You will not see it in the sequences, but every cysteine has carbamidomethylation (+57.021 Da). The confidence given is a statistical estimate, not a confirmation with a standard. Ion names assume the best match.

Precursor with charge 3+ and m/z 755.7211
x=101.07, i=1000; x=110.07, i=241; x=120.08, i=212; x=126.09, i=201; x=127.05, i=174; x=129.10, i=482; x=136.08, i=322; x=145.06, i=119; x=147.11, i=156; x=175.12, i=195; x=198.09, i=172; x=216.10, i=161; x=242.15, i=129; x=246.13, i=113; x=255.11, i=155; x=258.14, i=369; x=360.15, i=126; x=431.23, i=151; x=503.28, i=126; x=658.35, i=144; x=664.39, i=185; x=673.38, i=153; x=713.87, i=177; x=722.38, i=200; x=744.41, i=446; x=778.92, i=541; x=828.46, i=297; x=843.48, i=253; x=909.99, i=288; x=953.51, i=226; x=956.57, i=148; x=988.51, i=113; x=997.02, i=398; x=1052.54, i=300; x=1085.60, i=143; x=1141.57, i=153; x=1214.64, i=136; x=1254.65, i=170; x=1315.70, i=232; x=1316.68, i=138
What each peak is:
175.12,y1 +R
431.23,y3 +QQ
673.38,y5 +NK
744.41,y6 +A
843.48,y7 +V
956.57,y8 +L
1085.60,y9 +E
1214.64,y10 +E
1315.70,y11 +T
658.35,y11^2+
722.38,y12^2+ +Q
778.92,y13^2+ +L
828.46,y14^2+ +V
909.99,y15^2+ +Y
953.51,y16^2+ +S
997.02,y17^2+ +S
145.06,b2 +GS
360.15,b4 +QS
713.87,y12-17^2+
988.51,y17-17^2+
1052.54,y18-17^2+
127.05,b2-18
255.11,b3-18
198.09,int(SQ-18)
216.10,int(SQ)
242.15,int(LQ)
101.07,immonium Q
136.08,immonium Y
Rank 1: GSQSSYVLQTEELVANKQQR
Certainty: 0.99
Monoisotopic mass: 2264.1397 Da
Precursor mass error: +0.8 ppm
Explained intensity: 73%
Bond coverage: 16 of 19
Source protein: Semenogelin-1 (SEMG1, P04279)
Taxon: Homo sapiens

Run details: The specimen is from Homo sapiens. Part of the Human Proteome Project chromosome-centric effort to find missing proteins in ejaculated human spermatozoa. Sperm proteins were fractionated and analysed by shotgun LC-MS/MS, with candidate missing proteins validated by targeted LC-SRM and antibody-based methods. Sample details: material: ejaculated spermatozoa. Fragmentation by HCD.